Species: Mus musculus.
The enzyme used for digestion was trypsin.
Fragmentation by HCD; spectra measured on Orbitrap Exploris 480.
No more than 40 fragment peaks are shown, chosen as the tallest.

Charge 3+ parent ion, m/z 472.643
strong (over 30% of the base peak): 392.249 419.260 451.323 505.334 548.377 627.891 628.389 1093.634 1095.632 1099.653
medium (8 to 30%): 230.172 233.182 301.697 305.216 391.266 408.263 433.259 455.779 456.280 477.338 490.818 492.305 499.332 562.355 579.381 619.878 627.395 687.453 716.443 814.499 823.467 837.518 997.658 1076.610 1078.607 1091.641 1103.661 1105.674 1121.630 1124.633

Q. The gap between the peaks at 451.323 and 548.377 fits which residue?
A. Gap of 97.054 observed, consistent with residue mass 97.053 for proline (P).

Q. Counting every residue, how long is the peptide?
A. 7 residues.

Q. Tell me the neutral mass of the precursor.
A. 1414.907 Da [(m/z − 1.00728) × 3].

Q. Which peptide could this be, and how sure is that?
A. [TMTpro]-NPPVRPK[TMTpro] (prob. 0.90)

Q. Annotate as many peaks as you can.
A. 305.216 (whole tag) | 391.266 (a1) | 419.260 (b1) | 451.323 (y1) | 490.818 (y6-NH3++) | 499.332 (y6++) | 548.377 (y2) | 687.453 (y3-NH3) | 997.658 (y6)

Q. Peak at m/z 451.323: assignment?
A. The signal at m/z 451.323 is annotated y1: the last residue (K), charge 1+.

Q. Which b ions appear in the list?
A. b1.

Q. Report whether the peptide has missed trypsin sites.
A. The peptide contains none.

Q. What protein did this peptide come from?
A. Inactive tyrosine-protein kinase PEAK1 (Peak1, Q69Z38), residues 811 to 817.